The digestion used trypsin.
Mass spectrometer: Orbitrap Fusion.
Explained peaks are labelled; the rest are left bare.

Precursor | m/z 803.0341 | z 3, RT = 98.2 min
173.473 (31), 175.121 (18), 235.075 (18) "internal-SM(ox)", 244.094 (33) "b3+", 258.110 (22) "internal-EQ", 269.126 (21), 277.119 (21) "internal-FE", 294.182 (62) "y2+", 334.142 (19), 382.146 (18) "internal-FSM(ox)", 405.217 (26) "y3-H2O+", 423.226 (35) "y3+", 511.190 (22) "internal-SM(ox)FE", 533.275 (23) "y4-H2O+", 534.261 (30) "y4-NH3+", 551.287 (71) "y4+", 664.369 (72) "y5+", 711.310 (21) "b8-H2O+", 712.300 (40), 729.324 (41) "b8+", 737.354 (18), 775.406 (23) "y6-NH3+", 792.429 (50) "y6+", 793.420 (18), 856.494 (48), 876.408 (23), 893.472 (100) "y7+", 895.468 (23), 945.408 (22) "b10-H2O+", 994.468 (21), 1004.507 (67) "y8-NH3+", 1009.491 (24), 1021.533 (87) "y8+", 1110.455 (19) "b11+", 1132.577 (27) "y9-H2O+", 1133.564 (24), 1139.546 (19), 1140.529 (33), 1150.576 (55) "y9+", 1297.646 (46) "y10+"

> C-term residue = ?
Lysine, K.

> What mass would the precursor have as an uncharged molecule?
2406.080 Da, calculated as (m/z − 1.00728) × 3.

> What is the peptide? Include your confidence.
ADGANSNVFSM(ox)FEQTQIQEFK (0.99)